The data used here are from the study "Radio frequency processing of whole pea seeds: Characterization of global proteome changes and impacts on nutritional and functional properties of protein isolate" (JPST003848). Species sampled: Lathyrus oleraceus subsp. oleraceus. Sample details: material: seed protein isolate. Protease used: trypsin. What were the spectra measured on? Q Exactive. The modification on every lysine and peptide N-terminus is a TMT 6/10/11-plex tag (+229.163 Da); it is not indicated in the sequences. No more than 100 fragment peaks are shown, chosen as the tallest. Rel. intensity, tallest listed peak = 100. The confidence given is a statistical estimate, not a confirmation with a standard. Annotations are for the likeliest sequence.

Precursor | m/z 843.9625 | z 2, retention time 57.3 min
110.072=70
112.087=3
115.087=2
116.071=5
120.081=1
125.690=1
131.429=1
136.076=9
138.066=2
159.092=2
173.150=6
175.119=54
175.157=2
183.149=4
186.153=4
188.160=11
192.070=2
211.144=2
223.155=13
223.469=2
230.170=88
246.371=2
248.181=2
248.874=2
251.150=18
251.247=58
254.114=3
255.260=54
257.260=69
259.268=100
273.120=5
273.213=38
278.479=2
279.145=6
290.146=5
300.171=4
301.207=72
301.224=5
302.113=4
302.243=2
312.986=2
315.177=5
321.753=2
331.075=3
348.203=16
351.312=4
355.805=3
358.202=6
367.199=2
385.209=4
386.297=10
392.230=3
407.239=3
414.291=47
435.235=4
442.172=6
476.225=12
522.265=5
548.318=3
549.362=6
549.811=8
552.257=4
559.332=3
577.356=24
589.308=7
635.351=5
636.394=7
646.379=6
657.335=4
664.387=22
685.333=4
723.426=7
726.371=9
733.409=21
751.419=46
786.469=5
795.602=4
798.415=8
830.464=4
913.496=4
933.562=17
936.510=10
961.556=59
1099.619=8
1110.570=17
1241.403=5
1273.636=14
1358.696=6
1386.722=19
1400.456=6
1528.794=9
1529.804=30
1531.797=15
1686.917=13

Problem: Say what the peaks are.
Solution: 175.119 [y1 +R], 290.146 [y2 +D], 476.225 [y3 +W], 589.308 [y4 +I], 726.371 [y5 +H], 936.510 [y7 +PI], 1110.570 [y9 +SS], 1273.636 [y10 +Y], 1386.722 [y11 +L], 301.207 [b1 +A], 414.291 [b2 +L], 577.356 [b3 +Y], 664.387 [b4 +S], 751.419 [b5 +S], 961.556 [b7 +PI], 549.811 [b8++ +H], 273.120 [y2-NH3], 646.379 [b4-H2O], 733.409 [b5-H2O], 830.464 [b6-H2O], 273.213 [a1], 386.297 [a2], 549.362 [a3], 636.394 [a4], 723.426 [a5], 933.562 [a7], 1686.917 [p], 183.149 [PI-CO internal], 211.144 [PI internal], 223.155 [IH-CO internal], 251.150 [IH internal], 300.171 [IW internal], 302.113 [WD internal], 348.203 [PIH internal], 385.209 [SSPI internal], 435.235 [SPIH internal], 552.257 [HIWD internal], 110.072 [imm(H)], 112.087 [imm(R-NH3)], 136.076 [imm(Y)], 159.092 [imm(W)], 230.170 [cleaved tag]

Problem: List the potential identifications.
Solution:
#1 ALYSSPIHIWDR (99%)